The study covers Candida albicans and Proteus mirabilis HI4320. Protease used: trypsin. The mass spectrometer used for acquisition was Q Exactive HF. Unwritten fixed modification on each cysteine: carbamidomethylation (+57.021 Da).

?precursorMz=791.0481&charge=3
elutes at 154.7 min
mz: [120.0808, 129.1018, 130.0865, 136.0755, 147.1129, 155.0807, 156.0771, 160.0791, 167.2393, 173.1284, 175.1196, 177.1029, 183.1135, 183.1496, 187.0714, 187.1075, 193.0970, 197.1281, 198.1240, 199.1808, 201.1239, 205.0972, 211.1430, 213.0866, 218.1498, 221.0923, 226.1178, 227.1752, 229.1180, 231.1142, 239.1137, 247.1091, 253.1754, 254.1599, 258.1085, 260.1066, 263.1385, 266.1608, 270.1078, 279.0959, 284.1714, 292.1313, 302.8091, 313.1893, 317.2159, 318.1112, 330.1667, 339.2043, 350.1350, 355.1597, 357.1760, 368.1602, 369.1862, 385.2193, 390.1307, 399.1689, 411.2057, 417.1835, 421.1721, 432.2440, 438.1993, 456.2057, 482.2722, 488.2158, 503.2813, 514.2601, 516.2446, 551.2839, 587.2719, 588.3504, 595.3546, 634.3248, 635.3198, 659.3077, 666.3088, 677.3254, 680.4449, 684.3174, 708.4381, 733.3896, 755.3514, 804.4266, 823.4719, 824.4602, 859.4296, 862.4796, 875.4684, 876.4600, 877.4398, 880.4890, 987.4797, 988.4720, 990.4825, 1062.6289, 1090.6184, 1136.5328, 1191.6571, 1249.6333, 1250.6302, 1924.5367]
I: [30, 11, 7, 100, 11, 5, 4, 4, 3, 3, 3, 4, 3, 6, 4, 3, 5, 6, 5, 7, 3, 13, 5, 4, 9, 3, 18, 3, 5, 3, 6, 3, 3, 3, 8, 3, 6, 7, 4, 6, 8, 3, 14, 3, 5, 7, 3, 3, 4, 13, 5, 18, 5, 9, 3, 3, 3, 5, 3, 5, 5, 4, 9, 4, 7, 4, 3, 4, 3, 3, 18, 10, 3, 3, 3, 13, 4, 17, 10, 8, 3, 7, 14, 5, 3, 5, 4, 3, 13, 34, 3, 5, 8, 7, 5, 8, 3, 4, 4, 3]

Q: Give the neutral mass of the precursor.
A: 2370.122 Da, which is the difference m/z − 1.00728 multiplied by 3.

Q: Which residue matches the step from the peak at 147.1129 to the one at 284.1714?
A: With a residue mass of 137.0589, histidine (H) matches the gap of 137.0585.

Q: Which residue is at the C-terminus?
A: Lysine, K.

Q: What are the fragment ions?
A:
120.0808 imm. F
129.1018 y1-H2O
130.0865 y1-NH3
136.0755 imm. Y
147.1129 y1
177.1029 a2
205.0972 b2
266.1608 y2-H2O
284.1714 y2
292.1313 internal-GYA
330.1667 internal-TLD
355.1597 internal-PQE
368.1602 b3
385.2193 y3
456.2057 internal-PQET
488.2158 internal-DIMQ
514.2601 y4
677.3254 y5
684.3174 internal-PQETLD
859.4296 y7-H2O
877.4398 y7
987.4797 y8-H2O
988.4720 y8-NH3
1136.5328 y9
1249.6333 y10
1250.6302 y10 13C

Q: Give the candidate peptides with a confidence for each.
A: FGYAPQETLDIMQSLYETHK (99%)
Apparently also in the isolation window: RPDLIIDGPLQYDAAVMADVAK [z=3] - y2 218.1498, b2 254.1599, y3 317.2159, b3 369.1862, y4 432.2440, b4 482.2722, y5 503.2813, b5 595.3546, y6 634.3248, b6 708.4381, y7 733.3896, y8 804.4266, b7 823.4719, y9 875.4684, b8 880.4890, b10 1090.6184